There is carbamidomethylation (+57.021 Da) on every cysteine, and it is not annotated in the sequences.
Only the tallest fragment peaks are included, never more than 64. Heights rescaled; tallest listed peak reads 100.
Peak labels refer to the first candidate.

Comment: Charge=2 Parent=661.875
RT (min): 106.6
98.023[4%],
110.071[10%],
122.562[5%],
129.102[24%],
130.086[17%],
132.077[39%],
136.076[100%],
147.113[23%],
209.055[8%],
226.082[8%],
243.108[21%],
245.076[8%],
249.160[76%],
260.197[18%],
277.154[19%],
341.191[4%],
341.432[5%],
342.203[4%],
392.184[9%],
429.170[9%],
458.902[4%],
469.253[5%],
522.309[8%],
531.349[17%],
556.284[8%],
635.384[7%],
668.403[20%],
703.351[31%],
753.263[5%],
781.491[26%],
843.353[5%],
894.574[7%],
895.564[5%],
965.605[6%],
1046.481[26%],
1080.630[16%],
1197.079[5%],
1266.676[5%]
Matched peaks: 147.113 -> y1, 260.197 -> y2, 531.349 -> y5, 668.403 -> y6, 781.491 -> y7, 894.574 -> y8, 965.605 -> y9, 1080.630 -> y10, 243.108 -> b2, 429.170 -> b4, 129.102 -> y1-H2O, 130.086 -> y1-NH3, 226.082 -> b2-NH3, 110.071 -> imm H
ID: NQDAIIHSAIIK
Assignment confidence: 0.99
Close rivals: none found
Theoretical neutral mass: 1321.7354 Da
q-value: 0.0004
Residues the ladder does not order: N1-Q2, S8-I10

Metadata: Conditions of this sample: organism: Helicobacter pylori. The protease here was trypsin.